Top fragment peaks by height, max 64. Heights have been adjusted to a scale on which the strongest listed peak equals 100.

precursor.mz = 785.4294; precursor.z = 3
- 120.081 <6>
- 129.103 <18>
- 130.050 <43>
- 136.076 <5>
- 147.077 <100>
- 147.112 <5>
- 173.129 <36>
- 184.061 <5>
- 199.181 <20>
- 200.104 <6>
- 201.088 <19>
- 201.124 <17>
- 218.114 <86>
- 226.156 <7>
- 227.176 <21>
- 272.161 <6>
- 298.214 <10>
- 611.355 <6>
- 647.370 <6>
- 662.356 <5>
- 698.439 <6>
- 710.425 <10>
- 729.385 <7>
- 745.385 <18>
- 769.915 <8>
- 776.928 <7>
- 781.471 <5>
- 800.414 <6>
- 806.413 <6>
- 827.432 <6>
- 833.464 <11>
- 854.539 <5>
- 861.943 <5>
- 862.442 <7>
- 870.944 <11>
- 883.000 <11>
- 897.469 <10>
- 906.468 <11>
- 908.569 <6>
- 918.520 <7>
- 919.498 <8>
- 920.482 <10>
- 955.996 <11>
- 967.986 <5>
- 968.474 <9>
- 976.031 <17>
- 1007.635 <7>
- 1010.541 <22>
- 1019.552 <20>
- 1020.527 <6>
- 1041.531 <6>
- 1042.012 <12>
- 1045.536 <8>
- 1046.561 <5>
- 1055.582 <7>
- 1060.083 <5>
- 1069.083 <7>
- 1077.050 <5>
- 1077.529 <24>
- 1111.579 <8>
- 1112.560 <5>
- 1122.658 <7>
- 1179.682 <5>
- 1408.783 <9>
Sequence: IIAPKGQSLVDNTAKEVADSVAQ
Probability: 99%
Modifications: none; Chemical formula: C101H172N28O36; Cleavages seen: 13 of 22; Source protein: Small ribosomal subunit protein eS19 (rps19e, Q6M0W2); Precursor neutral mass: 2353.266 Da; Residues the ladder does not order: P4-L9, N12-A14, K15-E16
Identified fragments: 130.050 y1-17, 147.077 y1, 173.129 int SL-28, 199.181 a2, 200.104 y2-18, 201.088 y2-17, 201.124 int SL, 218.114 y2, 226.156 int PK, 227.176 b2, 298.214 b3, 611.355 int PKGQSL, 833.464 b16^2+, 883.000 b17^2+, 908.569 b9, 918.520 b18^2+, 976.031 b19^2+, 1007.635 b10, 1010.541 b20-18^2+, 1019.552 b20^2+, 1020.527 y20-17^2+, 1060.083 b21-18^2+, 1069.083 b21^2+, 1122.658 b11, 1408.783 b14

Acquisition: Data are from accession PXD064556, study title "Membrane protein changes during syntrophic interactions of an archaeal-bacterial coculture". The study covers Nitratidesulfovibrio vulgaris str. Hildenborough and Methanococcus maripaludis S2. Sample conditions: treatment: monoculture; material: whole cells; medium: CCMA medium, anaerobic, 37 °C; time: stationary phase. Enzyme used for proteolysis: trypsin. How were the spectra acquired? On Orbitrap Exploris 480, using HCD.